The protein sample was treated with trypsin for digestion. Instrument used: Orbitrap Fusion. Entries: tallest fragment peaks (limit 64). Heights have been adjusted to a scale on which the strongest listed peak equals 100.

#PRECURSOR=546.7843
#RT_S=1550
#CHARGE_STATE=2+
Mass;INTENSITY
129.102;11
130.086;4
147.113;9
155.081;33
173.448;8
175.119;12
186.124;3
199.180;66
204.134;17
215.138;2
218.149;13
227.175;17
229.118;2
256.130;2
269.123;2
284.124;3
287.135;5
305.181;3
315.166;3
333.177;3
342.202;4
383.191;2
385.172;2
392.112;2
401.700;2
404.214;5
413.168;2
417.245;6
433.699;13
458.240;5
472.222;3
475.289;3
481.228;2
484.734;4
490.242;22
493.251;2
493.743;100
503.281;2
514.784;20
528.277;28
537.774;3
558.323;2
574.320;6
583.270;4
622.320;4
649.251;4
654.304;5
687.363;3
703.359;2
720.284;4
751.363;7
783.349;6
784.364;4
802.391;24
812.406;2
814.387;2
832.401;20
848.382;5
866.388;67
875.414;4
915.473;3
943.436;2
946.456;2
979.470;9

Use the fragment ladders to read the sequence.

The precursor at m/z 546.7843 with charge 2+ has a neutral mass of 1091.554 Da.

y series | from C-terminus | start H2O + H+ (19.018):
y1 147.113: +128.095 = K
y2 218.149: +71.036 = A
y4 475.289: +257.140 = a gap that could be E + K, or R + T
y5 622.320: +147.031 = M(+15.99)
y6 751.363: +129.043 = E
y7 866.388: +115.025 = D
y8 979.470: +113.082 = L/I
Delta (MH+ - last y): 113.09 = L/I

b series, N-terminal residue first, counted from a proton (1.007):
b2 227.175: +226.168 = maybe L/I + L/I
b3 342.202: +115.027 = D
b ion 875.414: +533.212 = an open gap
b ion 946.456: +71.042 = A
What remains between the final b ion and the whole peptide (MH+, less water)? 128.09 = K

Result: LLDEM[Oxidation][gap 257.140]AK, incomplete where a mass is shown. Leu and Ile weigh the same, so both are written L.

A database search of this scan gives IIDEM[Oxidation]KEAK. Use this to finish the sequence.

257.140: KE, 257.138 by calculation
Total: 1091.553 Da calculated, 1091.554 Da from the precursor.

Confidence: 99%
Marked peaks:
- 129.102: y1-H2O
- 130.086: y1-NH3
- 147.113: y1
- 199.180: a2
- 218.149: y2
- 227.175: b2
- 342.202: b3
- 392.112: internal DEM[Oxidation]
- 401.700: y7-CH4SO^2+
- 433.699: y7^2+
- 458.240: y8-CH4SO^2+
- 475.289: y4
- 490.242: y8^2+
- 514.784: parent-CH4SO^2+
- 537.774: parent-H2O^2+
- 558.323: y5-CH4SO
- 622.320: y5
- 687.363: y6-CH4SO
- 751.363: y6
- 802.391: y7-CH4SO
- 848.382: y7-H2O
- 866.388: y7
- 875.414: b7
- 915.473: y8-CH4SO
- 946.456: b8
- 979.470: y8